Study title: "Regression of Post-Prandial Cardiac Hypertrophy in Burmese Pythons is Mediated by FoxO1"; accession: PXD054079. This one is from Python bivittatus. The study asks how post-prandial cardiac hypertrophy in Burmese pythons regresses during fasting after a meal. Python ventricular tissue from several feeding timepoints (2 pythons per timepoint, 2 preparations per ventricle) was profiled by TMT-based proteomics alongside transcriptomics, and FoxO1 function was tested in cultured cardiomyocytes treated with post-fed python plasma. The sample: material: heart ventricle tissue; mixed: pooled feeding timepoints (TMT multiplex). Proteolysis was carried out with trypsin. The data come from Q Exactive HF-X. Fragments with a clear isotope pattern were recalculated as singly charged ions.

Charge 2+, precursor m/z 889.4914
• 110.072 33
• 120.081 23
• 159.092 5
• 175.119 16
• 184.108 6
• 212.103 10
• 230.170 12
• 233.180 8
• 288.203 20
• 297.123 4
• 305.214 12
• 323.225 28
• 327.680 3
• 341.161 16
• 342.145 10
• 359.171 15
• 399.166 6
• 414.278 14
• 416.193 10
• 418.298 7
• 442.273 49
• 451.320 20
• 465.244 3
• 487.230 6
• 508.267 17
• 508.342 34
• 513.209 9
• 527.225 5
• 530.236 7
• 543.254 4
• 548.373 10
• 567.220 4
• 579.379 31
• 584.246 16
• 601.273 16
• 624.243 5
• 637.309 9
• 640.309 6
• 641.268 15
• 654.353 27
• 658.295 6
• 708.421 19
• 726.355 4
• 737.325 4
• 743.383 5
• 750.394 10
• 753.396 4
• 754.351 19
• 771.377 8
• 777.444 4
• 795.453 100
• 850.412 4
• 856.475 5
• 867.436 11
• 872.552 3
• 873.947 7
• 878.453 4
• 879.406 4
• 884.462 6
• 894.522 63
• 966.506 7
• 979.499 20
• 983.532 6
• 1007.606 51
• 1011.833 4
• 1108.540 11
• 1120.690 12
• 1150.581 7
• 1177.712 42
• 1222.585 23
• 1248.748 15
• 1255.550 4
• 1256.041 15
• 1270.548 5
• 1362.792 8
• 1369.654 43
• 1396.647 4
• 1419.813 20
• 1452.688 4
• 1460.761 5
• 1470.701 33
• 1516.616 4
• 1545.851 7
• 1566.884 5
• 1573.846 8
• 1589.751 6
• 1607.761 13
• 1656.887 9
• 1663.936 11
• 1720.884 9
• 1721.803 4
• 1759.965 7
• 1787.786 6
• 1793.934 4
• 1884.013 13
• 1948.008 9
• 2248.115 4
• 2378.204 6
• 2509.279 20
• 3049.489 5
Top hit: NPFGNAGLLVSEAGK[+304.2071]
Probability: 99%
Chemical formula: C73[13C]7H129N19[15N]2O24 | Monoisotopic mass: 1776.9695 Da | Bonds covered: 14 of 14 | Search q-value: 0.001 | From protein: Very long-chain specific acyl-CoA dehydrogenase, mitochondrial (ACADVL, A0A9F2RBI8) | Residues: 506-520 | Organism: Python bivittatus | Residues the ladder does not order: none
Identified fragments: y(1) at 451.320 | y(2) at 508.342 | y(3) at 579.379 | y(4) at 708.421 | y(5) at 795.453 | y(6) at 894.522 | y(7) at 1007.606 | y(8) at 1120.690 | y(9) at 1177.712 | y(10) at 1248.748 | y(11) at 1362.792 | y(12) at 1419.813 | y(13) at 1566.884 | y(14) at 1663.936 | b(2) at 212.103 | b(3) at 359.171 | b(4) at 416.193 | b(5) at 530.236 | b(6) at 601.273 | b(7) at 658.295 | b(8) at 771.377 | b(9) at 884.462 | b(10) at 983.532 | y(5)-H2O at 777.444 | b(3)-H2O at 341.161 | b(3)-NH3 at 342.145 | b(4)-NH3 at 399.166 | b(5)-NH3 at 513.209 | b(6)-NH3 at 584.246 | b(7)-NH3 at 641.268 | b(8)-NH3 at 754.351 | b(9)-NH3 at 867.436 | b(10)-NH3 at 966.506 | a(2) at 184.108 | a(8) at 743.383 | internal PFGNA at 487.230 | imm. F at 120.081 | tag ion at 305.214